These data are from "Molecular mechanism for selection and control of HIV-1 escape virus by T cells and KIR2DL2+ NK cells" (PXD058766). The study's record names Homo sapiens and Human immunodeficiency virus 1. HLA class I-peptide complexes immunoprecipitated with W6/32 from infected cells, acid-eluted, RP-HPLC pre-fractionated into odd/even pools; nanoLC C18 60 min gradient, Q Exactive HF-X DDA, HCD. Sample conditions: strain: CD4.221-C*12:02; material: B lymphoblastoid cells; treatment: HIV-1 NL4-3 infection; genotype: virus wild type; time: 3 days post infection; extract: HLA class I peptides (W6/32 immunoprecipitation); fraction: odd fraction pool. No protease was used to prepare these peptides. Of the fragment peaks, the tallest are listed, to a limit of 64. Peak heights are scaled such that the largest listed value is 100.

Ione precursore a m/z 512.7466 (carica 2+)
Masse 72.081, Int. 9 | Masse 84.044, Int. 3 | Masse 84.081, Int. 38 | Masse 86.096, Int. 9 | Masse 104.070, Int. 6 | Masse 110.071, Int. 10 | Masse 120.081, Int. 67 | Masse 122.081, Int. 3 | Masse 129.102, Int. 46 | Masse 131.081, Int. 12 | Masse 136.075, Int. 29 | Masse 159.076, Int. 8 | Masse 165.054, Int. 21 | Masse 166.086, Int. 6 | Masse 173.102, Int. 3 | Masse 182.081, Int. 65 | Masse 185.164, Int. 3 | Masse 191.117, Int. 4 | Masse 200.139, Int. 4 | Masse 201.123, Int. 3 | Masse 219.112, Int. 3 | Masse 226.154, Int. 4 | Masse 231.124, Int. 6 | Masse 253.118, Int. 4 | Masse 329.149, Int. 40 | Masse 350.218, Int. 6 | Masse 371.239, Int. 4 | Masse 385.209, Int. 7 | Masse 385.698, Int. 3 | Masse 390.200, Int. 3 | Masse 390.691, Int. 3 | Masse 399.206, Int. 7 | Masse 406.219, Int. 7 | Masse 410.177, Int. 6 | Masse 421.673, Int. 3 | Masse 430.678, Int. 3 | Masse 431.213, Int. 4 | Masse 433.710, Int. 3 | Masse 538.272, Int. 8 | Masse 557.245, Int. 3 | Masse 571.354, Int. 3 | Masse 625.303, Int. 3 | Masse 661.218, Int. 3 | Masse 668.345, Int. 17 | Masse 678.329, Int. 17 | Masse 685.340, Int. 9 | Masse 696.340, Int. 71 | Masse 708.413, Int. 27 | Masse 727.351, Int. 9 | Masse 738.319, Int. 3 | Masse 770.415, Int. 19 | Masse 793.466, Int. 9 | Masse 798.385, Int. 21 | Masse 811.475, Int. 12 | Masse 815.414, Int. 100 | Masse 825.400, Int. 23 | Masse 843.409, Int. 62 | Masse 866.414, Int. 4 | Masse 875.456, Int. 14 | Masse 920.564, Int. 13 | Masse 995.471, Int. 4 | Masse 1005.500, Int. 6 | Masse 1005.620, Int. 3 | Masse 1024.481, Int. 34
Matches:
1. SAKHGSGAFY	98%
Modifications: none
Calculated mass: 1023.4774 Da
Intensity explained: 65%
Cleavages seen: 5 of 9
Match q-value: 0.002
Protein: Protein KTI12 homolog (KTI12, Q96EK9)
Organism: Homo sapiens
Assigned peaks: a9 815.414, b8 696.340, immonium F 120.081, y1 182.081, b9 843.409, y2 329.149, immonium K-NH3 84.081, precursor 1024.481, immonium Y 136.075, b9-H2O 825.400, a8 668.345, b8-H2O 678.329, a2 131.081, immonium H 110.071, b2 159.076, b4-H2O 406.219, AF-CO internal 191.117, AK internal 200.139, y8 866.414, AF internal 219.112, b7 625.303, y8 2+ 433.710, y7 738.319